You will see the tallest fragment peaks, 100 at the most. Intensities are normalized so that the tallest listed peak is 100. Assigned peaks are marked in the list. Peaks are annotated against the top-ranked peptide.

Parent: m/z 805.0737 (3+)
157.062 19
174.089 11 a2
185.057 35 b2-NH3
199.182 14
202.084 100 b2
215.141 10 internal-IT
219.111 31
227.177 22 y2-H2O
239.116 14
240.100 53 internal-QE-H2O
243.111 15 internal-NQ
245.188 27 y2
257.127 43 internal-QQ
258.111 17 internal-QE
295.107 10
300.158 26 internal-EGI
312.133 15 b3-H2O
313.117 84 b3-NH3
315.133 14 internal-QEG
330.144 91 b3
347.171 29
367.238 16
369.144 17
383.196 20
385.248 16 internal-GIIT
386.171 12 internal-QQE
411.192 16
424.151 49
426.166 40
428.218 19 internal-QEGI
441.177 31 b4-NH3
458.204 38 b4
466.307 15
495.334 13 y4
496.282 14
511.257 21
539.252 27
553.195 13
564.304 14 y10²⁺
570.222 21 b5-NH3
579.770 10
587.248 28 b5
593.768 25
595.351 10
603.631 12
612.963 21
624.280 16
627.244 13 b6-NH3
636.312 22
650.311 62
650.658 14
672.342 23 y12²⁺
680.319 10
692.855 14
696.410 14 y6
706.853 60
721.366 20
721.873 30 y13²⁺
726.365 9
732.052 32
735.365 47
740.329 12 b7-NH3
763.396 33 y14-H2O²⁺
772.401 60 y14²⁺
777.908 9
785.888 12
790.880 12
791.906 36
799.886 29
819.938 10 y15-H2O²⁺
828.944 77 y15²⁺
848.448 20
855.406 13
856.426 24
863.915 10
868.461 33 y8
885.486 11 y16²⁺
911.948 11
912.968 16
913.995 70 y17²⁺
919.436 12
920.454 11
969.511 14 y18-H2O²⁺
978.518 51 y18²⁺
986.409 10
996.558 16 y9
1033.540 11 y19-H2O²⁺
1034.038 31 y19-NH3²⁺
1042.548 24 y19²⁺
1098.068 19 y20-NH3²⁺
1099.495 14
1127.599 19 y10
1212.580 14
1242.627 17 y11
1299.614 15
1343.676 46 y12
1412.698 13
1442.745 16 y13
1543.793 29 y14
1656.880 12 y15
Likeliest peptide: SNQQEGIITVTDMKGN[+0.9840]NSHILL
Certainty: strong, 95%
Lower-ranked matches: none found
Modified residues: deamidation on N16; Elemental formula: C101H169N29O37S; Precursor error: +1.6 ppm; Matched intensity: 58%; Bonds covered: 16 of 21; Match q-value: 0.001; Species: Homo sapiens; Precursor neutral mass: 2412.199 Da

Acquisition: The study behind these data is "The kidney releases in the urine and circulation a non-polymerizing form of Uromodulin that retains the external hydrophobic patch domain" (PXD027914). Organism of origin: Homo sapiens. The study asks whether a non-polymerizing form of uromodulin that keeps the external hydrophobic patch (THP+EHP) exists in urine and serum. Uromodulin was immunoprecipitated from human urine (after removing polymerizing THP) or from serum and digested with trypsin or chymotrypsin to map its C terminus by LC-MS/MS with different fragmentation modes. Conditions of this sample: method: Orbitrap Fusion Lumos, chymotrypsin digest, EThcD. Digestion enzyme: chymotrypsin. Dissociation method: HCD.